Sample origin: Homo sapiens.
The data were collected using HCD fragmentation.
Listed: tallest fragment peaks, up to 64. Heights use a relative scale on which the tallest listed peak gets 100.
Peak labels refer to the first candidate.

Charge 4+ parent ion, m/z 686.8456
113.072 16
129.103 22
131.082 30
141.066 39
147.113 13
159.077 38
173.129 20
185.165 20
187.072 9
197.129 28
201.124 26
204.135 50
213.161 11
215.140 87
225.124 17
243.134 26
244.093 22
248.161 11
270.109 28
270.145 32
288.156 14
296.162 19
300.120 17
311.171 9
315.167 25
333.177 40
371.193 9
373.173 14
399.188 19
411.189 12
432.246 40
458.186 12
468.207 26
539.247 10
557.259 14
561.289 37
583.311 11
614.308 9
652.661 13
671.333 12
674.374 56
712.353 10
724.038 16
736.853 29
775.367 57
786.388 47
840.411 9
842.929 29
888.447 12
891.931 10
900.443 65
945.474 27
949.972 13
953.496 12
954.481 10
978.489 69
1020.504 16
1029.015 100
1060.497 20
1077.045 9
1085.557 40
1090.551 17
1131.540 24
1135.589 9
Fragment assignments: 129.103 [y1-H2O] | 131.082 [a2] | 141.066 [b2-H2O] | 147.113 [y1] | 159.077 [b2] | 173.129 [internal TV-CO] | 185.165 [internal VI-CO] | 197.129 [internal IT-H2O] | 201.124 [internal TV] | 213.161 [internal VI] | 215.140 [internal IT] | 248.161 [y2] | 270.109 [b3-H2O] | 270.145 [internal STV-H2O] | 288.156 [internal STV] | 371.193 [internal LQE] | 373.173 [internal TGVD] | 458.186 [b5-H2O] | 557.259 [b6-H2O] | 583.311 [y5] | 614.308 [y10^2] | 652.661 [y17^3] | 671.333 [y11^2] | 712.353 [y6] | 724.038 [y19^3] | 736.853 [y12^2] | 786.388 [y13^2] | 840.411 [y7] | 842.929 [y14^2] | 891.931 [y15-NH3^2] | 900.443 [y15^2] | 949.972 [y16^2] | 953.496 [y8] | 978.489 [y17^2] | 1020.504 [y18-NH3^2] | 1029.015 [y18^2] | 1077.045 [y19-NH3^2] | 1085.557 [y19^2] | 1090.551 [y9]
Match: GTESTVITGVDIVMNHHLQETSFTK (almost certain, 99%)
Precursor error: +1.7 ppm | Intensity explained: 62% | Cleavages seen: 18 of 24 | Source protein: Translationally-controlled tumor protein (TPT1, P13693) | Protein positions: 61-85 | Precursor neutral mass: 2743.353 Da | Stretches of unproven order: G1-T2, E3-V6, T21-F23